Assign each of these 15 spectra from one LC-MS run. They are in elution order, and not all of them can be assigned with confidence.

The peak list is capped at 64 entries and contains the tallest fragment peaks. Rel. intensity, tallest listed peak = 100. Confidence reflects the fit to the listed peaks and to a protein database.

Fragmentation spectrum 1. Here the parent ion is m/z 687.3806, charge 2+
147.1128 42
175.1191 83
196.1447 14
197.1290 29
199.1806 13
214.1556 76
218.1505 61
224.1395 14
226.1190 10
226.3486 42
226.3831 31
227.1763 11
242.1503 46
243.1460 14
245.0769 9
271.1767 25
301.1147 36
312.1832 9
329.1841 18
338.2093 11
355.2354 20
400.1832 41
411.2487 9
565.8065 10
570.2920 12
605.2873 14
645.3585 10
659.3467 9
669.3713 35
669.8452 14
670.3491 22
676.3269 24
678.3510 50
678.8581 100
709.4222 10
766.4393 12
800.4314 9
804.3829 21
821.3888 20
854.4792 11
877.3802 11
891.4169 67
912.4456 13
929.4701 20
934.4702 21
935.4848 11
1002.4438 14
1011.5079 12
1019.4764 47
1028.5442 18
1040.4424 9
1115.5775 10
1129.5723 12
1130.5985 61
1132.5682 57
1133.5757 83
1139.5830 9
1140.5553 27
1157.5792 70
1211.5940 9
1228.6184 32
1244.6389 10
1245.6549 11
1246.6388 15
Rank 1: KNPVISQTGSWR picked at isotope +1
Probability correct: 60%
Next best: nothing close
Observed mass: 1372.747 Da (M+1 peak)
Identified fragments: 175.1191 is y1 | 226.1190 is b2-17 | 243.1460 is b2 | 565.8065 is y10^2 | 678.3510 is precursor-17^2 | 678.8581 is precursor-17^2 13C | 821.3888 is y7 | 934.4702 is y8 | 1130.5985 is y10 | 1244.6389 is y11

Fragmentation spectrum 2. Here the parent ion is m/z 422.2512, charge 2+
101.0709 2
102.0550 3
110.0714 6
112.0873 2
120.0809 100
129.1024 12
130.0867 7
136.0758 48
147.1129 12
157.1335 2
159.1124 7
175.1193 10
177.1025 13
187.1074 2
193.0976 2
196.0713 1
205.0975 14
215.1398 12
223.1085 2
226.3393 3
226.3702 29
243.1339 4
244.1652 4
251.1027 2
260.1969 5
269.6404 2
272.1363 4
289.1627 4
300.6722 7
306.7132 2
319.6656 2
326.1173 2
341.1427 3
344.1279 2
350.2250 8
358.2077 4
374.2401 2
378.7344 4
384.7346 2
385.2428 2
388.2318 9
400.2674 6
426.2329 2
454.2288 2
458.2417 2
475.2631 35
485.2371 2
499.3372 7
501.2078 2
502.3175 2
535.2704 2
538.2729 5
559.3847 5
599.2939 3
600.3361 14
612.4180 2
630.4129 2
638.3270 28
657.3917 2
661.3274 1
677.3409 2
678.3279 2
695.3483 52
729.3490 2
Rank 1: GSS[-18.0106]ASLVLK
Probability correct: 30%
Next best: GS[-18.0106]SASLVLK (10%)
Observed mass: 842.488 Da
Identified fragments for the leading candidate: 129.1024 is y1-18 | 130.0867 is y1-17 | 147.1129 is y1 | 196.0713 is b3-18 | 260.1969 is y2 | 306.7132 is y6-18^2 | 350.2250 is y7^2 | 384.7346 is y8-18^2 | 485.2371 is b6 | 559.3847 is y5 | 612.4180 is y6-18 | 630.4129 is y6

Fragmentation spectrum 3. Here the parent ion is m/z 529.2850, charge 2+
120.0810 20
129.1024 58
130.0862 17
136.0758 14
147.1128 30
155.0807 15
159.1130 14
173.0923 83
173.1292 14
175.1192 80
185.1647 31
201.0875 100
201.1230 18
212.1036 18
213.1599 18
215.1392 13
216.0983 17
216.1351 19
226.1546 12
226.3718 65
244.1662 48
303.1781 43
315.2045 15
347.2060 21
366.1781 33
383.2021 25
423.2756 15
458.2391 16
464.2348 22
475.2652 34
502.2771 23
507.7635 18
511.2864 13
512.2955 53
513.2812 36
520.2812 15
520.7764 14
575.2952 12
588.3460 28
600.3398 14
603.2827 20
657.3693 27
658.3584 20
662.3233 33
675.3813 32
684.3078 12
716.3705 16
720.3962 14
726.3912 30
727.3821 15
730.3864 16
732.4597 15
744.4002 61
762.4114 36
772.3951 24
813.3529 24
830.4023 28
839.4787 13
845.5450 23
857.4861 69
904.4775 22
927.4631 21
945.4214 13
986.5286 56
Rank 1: AELS[-18.0106]SLQTAR
Probability correct: 50%
Next best: AELSS[-18.0106]LQTAR (40%)
Observed mass: 1056.555 Da
Identified fragments for the leading candidate: 173.0923 is a2 | 175.1192 is y1 | 201.0875 is b2 | 347.2060 is y3 | 458.2391 is y4-17 | 475.2652 is y4 | 520.2812 is precursor-18^2 | 520.7764 is precursor-17^2 | 588.3460 is y5 | 657.3693 is y6-18 | 658.3584 is y6-17 | 675.3813 is y6 | 726.3912 is y7-18 | 727.3821 is y7-17 | 744.4002 is y7 | 839.4787 is y8-18 | 857.4861 is y8 | 986.5286 is y9

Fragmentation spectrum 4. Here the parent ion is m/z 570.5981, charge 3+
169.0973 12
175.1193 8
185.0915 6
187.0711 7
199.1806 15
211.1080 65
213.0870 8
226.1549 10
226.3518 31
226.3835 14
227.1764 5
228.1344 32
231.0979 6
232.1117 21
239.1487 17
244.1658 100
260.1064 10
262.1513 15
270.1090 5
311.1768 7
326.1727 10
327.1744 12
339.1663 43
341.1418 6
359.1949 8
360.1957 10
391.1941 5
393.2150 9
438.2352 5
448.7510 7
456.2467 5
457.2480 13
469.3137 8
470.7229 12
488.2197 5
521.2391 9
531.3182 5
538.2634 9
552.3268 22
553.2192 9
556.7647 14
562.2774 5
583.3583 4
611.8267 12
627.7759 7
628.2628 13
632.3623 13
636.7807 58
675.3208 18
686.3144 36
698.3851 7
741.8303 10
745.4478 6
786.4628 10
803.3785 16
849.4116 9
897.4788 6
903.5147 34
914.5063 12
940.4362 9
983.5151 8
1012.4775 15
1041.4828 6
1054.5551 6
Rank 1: LNQ[-17.0265]VC[+57.0215]ATHQHFESR
Probability correct: 75%
Next best: nothing close
Observed mass: 1708.772 Da
Identified fragments: 175.1193 is y1 | 211.1080 is b2-17 | 228.1344 is b2 | 232.1117 is int VC[+57.0215]-28 | 260.1064 is int VC[+57.0215] | 262.1513 is y2 | 339.1663 is b3 | 391.1941 is y3 | 438.2352 is b4 | 470.7229 is y7^2 | 538.2634 is y4 | 556.7647 is y9^2 | 627.7759 is y10-18^2 | 628.2628 is y10-17^2 | 636.7807 is y10^2 | 675.3208 is y5 | 686.3144 is y11^2 | 741.8303 is y12^2 | 803.3785 is y6 | 940.4362 is y7 | 1041.4828 is y8

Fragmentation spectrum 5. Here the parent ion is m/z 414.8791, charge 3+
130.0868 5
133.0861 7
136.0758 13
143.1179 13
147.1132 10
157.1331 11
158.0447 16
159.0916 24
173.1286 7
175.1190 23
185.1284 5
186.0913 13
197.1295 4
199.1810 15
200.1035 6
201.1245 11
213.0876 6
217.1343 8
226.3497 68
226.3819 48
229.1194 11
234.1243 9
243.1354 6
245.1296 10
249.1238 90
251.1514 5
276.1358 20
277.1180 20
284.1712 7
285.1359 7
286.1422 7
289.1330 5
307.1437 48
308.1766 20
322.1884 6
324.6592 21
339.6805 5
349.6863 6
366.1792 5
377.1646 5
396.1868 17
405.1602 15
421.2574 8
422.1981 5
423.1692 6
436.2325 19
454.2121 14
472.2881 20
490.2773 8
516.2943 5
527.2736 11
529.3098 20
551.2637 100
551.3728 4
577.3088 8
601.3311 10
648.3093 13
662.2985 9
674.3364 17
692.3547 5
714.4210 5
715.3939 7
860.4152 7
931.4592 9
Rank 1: [+57.0215]-LHLSSPDNFR
Probability correct: 45%
Next best: LH[+57.0215]LSSPDNFR (15%)
Observed mass: 1241.615 Da
Identified fragments for the leading candidate: 143.1179 is a1 | 175.1190 is y1 | 276.1358 is y4^2 | 308.1766 is b2 | 322.1884 is y2 | 324.6592 is y5^2 | 421.2574 is b3 | 436.2325 is y3 | 490.2773 is b4-18 | 551.2637 is y4 | 577.3088 is b5-18 | 648.3093 is y5

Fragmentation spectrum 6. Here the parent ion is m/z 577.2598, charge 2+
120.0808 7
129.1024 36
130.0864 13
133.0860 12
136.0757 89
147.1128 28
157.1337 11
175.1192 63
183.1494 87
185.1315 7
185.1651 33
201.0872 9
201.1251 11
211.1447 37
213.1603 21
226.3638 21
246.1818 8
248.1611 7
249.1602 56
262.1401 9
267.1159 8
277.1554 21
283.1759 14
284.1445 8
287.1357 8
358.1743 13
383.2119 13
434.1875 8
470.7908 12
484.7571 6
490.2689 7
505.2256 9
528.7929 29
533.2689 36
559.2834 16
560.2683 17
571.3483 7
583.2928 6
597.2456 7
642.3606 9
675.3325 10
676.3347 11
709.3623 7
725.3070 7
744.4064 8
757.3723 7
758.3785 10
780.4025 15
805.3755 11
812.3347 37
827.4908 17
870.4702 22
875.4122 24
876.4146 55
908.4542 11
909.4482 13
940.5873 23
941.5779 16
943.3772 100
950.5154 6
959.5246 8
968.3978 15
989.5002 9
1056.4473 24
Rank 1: PIMSQC[+57.0215]FDR
Probability correct: 99%
Next best: nothing close
Formula: C48H76N14O15S2; Observed mass: 1152.505 Da
Identified fragments: 120.0808 is imm(F) | 175.1192 is y1 | 183.1494 is a2 | 211.1447 is b2 | 597.2456 is y4 | 725.3070 is y5 | 812.3347 is y6 | 943.3772 is y7

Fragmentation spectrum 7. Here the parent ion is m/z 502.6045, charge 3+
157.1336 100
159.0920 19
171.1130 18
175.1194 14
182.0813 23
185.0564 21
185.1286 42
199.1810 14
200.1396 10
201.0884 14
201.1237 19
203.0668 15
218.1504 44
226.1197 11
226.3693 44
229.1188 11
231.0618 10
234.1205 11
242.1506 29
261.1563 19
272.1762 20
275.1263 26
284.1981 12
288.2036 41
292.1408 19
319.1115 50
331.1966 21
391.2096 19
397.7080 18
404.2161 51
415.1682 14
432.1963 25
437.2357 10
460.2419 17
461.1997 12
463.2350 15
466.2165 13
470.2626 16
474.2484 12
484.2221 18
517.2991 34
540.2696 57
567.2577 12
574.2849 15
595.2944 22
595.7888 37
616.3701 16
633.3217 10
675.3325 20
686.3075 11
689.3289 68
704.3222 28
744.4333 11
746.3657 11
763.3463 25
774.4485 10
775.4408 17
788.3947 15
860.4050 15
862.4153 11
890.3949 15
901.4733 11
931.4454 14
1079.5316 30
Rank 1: ALIQPGHVPEMANK picked at isotope +1
Probability correct: 90%
Next best: nothing close
Formula: C66H109N19O19S; Observed mass: 1504.792 Da (M+1 peak)
Identified fragments: 157.1336 is a2 | 185.1286 is b2 | 261.1563 is y2 | 292.1408 is int PGH | 391.2096 is int PGHV | 463.2350 is y4 | 540.2696 is y10^2 | 595.2944 is y11-18^2 | 595.7888 is y11-17^2 | 689.3289 is y6 | 788.3947 is y7 | 1079.5316 is y10

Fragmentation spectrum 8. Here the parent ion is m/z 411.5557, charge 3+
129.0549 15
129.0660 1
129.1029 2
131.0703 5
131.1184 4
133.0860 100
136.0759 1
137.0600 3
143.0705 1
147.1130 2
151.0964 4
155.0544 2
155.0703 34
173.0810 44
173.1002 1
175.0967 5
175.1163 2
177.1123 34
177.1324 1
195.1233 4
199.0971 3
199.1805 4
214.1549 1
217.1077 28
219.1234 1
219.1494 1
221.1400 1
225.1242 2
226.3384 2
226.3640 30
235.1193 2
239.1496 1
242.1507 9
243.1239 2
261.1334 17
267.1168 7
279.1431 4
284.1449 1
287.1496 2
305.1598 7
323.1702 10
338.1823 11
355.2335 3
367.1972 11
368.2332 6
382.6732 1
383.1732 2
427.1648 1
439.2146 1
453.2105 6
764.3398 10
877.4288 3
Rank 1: QLLLSENC[+57.0215]VR picked at isotope +1
Probability correct: 35%
Next best: nothing close
Observed mass: 1231.645 Da (M+1 peak)
Identified fragments: 175.1163 is y1 | 214.1549 is a2 | 225.1242 is b2-17 | 242.1507 is b2 | 355.2335 is b3 | 382.6732 is y6^2 | 383.1732 is y6^2 13C | 439.2146 is y7^2 | 764.3398 is y6 | 877.4288 is y7

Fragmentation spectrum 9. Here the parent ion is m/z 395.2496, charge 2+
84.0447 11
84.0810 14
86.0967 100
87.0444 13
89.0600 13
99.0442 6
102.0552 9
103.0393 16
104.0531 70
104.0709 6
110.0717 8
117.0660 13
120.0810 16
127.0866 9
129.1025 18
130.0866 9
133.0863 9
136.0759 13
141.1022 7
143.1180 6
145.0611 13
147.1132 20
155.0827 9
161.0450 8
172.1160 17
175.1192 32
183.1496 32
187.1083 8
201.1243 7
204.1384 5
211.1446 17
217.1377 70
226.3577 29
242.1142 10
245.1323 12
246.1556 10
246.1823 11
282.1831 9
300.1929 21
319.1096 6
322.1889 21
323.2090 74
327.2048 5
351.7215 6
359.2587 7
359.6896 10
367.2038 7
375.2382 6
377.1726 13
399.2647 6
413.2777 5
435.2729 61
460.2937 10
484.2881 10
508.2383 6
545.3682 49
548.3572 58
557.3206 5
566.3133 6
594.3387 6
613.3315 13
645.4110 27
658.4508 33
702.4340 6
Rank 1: MLSVLVK
Probability correct: 80%
Next best: nothing close
Observed mass: 788.485 Da
Identified fragments: 84.0810 is imm(K-17) | 86.0967 is imm(L/I) | 104.0531 is imm(M) | 129.1025 is y1-18 | 130.0866 is y1-17 | 147.1132 is y1 | 217.1377 is a2 | 245.1323 is b2 | 246.1823 is y2 | 282.1831 is int LSV-18 | 300.1929 is int LSV | 413.2777 is int LSVL | 545.3682 is y5 | 658.4508 is y6

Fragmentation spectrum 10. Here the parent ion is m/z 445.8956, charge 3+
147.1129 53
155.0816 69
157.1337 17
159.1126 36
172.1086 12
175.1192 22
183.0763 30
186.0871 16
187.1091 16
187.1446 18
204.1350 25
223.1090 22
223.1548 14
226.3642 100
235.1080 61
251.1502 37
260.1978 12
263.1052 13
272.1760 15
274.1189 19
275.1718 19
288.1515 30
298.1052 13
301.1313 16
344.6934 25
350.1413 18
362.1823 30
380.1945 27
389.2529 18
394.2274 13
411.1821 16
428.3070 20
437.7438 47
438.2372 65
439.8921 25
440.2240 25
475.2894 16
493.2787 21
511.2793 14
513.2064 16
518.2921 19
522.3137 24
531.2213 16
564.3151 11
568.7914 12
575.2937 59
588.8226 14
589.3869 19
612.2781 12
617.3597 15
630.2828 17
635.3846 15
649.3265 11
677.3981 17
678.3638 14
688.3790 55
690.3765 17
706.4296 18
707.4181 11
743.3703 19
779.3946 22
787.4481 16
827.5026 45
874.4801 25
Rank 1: QADFSVLHYAGK
Probability correct: 99%
Next best: nothing close
Formula: C61H90N16O18; Observed mass: 1334.665 Da
Identified fragments: 147.1129 is y1 | 172.1086 is a2 | 183.0763 is b2-17 | 187.1091 is y2-17 | 204.1350 is y2 | 275.1718 is y3 | 288.1515 is y5^2 | 298.1052 is b3-17 | 344.6934 is y6^2 | 394.2274 is y7^2 | 437.7438 is y8^2 | 438.2372 is y4 | 439.8921 is precursor-18^3 | 440.2240 is precursor-17^3 | 511.2793 is y9^2 | 531.2213 is b5-18 | 568.7914 is y10^2 | 575.2937 is y5 | 688.3790 is y6 | 743.3703 is b7-18 | 787.4481 is y7 | 874.4801 is y8

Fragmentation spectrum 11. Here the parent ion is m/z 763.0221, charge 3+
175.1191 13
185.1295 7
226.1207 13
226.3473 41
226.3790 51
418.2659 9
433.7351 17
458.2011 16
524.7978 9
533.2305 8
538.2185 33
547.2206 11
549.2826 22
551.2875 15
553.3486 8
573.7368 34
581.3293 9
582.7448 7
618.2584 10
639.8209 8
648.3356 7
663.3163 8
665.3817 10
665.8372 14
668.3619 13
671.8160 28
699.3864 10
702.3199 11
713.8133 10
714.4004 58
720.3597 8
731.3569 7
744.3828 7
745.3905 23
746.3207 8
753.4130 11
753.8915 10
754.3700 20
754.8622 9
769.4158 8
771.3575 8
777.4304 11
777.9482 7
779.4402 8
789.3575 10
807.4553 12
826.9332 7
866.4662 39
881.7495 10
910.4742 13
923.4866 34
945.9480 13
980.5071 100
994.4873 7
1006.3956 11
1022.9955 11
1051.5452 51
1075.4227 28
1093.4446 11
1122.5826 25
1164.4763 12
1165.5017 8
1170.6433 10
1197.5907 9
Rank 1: FPGAANGSSC[+57.0215]GSAAAGGPTSYGTLK picked at isotope +1
Probability correct: 98%
Next best: nothing close
Formula: C96H148N28O35S; Observed mass: 2286.044 Da (M+1 peak)
Identified fragments: 226.1207 is int PGA | 418.2659 is y4 | 433.7351 is y8^2 | 581.3293 is y5 | 668.3619 is y6 | 702.3199 is b8 | 769.4158 is y7 | 789.3575 is b9 | 866.4662 is y8 | 923.4866 is y9 | 980.5071 is y10 | 1006.3956 is b11 | 1051.5452 is y11 | 1075.4227 is b12-18 | 1093.4446 is b12 | 1122.5826 is y12 | 1164.4763 is b13

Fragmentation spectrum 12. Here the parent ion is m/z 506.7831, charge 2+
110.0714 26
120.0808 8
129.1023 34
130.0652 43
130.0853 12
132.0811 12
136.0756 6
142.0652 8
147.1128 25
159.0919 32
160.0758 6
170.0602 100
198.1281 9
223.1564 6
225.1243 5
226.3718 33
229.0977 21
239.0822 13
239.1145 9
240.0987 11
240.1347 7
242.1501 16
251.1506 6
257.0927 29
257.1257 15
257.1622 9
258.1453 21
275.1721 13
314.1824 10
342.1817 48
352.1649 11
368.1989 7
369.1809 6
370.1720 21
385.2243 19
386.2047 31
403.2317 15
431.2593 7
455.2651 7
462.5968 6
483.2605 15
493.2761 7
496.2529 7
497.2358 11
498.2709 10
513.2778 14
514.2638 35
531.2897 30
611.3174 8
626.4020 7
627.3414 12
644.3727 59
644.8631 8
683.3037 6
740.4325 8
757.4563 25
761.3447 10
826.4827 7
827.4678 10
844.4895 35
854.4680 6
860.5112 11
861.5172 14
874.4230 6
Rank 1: WS[-18.0106]LLQQQK
Probability correct: 85%
Next best: nothing close
Formula: C47H73N13O12; Observed mass: 1011.552 Da
Identified fragments: 129.1023 is y1-18 | 130.0853 is y1-17 | 147.1128 is y1 | 159.0919 is imm(W) | 257.1622 is y2-18 | 258.1453 is y2-17 | 275.1721 is y2 | 314.1824 is y5-17^2 | 386.2047 is y3-17 | 403.2317 is y3 | 498.2709 is precursor-17^2 | 513.2778 is y4-18 | 514.2638 is y4-17 | 531.2897 is y4 | 627.3414 is y5-17 | 644.3727 is y5 | 740.4325 is y6-17 | 757.4563 is y6 | 826.4827 is y7

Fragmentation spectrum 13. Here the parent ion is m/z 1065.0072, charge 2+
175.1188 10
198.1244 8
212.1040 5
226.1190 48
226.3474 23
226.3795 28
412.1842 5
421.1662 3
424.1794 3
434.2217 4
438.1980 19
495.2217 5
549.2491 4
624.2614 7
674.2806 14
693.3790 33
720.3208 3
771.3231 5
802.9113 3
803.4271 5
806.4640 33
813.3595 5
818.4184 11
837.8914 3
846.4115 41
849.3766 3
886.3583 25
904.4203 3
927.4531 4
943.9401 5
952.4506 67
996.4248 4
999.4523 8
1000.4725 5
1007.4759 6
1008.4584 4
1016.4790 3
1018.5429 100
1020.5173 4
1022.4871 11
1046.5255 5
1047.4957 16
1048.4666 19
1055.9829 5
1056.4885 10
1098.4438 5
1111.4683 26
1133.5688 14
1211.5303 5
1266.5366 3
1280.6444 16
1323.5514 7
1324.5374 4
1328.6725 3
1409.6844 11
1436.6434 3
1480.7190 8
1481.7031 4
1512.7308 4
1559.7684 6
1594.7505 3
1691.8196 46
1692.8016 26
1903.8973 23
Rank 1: PQPDPNAEFDPDLPGGGLHR
Probability correct: 99%
Next best: nothing close
Formula: C93H137N27O31; Observed mass: 2128.000 Da
Identified fragments: 175.1188 is y1 | 198.1244 is a2 | 212.1040 is int PN | 226.1190 is b2 | 412.1842 is int PNAE | 424.1794 is int PDPN | 438.1980 is b4 | 495.2217 is int PDPNA | 624.2614 is int PDPNAE | 674.2806 is int PNAEFD | 693.3790 is y7 | 806.4640 is y8 | 837.8914 is y16-17^2 | 846.4115 is y16^2 | 849.3766 is b8 | 943.9401 is y18-17^2 | 952.4506 is y18^2 | 1007.4759 is y19-18^2 | 1016.4790 is y19^2 | 1018.5429 is y10 | 1056.4885 is precursor-17^2 | 1111.4683 is b10 | 1133.5688 is y11 | 1280.6444 is y12 | 1323.5514 is b12 | 1409.6844 is y13 | 1436.6434 is b13 | 1480.7190 is y14 | 1594.7505 is y15 | 1691.8196 is y16 | 1903.8973 is y18

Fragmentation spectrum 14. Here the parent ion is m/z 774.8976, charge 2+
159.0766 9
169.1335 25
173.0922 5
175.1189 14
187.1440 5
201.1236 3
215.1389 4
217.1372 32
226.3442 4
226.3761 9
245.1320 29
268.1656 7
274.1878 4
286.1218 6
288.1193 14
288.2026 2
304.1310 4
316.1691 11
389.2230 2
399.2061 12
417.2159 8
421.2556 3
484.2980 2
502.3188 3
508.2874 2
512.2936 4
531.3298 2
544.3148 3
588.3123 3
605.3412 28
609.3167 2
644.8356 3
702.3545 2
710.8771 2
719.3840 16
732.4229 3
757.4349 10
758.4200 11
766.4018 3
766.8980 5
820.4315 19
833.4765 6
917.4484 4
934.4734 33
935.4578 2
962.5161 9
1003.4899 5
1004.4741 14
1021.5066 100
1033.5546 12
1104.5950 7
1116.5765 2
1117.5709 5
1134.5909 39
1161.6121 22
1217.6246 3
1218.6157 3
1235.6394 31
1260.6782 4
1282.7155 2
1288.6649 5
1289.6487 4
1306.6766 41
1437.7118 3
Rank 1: unidentified
Observed mass: 1547.781 Da

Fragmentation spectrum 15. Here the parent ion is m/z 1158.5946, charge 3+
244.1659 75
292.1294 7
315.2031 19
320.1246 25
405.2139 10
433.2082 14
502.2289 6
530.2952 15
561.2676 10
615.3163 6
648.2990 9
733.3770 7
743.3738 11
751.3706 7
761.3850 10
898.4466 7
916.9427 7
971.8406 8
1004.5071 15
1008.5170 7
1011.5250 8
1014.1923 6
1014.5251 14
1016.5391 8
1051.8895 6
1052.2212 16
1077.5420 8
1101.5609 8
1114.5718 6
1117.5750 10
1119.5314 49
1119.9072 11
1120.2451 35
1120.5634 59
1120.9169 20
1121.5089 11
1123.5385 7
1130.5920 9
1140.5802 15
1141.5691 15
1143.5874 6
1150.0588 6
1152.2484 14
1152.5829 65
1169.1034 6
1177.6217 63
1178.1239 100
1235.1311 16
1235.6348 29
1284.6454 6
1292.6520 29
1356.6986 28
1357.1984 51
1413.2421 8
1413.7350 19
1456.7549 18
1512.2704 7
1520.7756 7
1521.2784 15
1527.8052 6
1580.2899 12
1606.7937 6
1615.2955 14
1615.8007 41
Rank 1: KQVEKAMGNEMSAHQYLANLVGLAENITQER picked at isotope +1
Probability correct: 20%
Next best: NLPKPIESLM[+15.9949]TRC[+57.0215]WSKDPSQRPSMEEIVK picked at isotope +1 (5%)
Observed mass: 3472.762 Da (M+1 peak)
Identified fragments for the leading candidate: 405.2139 is int QYL | 615.3163 is y11^2 | 743.3738 is y6-17 | 916.9427 is b16^2 | 1130.5920 is y10 | 1152.2484 is precursor-18^3 | 1152.5829 is precursor-17^3 | 1235.1311 is y22-18^2 | 1235.6348 is y22-18^2 13C | 1292.6520 is b24^2 | 1357.1984 is b25^2 | 1456.7549 is y13 | 1512.2704 is b28-18^2 | 1521.2784 is b28^2 | 1527.8052 is y14

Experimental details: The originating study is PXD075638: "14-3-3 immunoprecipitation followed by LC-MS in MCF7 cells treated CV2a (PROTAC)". Sample organism: Homo sapiens. Pan-14-3-3 antibody immunoprecipitation from 1 mg lysate on protein A/G magnetic beads, on-bead trypsin digestion, C18 desalting; nanoLC C18 50 cm, 68 min gradient, Orbitrap Exploris 480, DDA HCD positive mode. Sample conditions: strain: MCF7; material: cells; extract: pan-14-3-3 immunoprecipitation. Peptides were produced with trypsin as the protease. Setup: Orbitrap Exploris 480, HCD.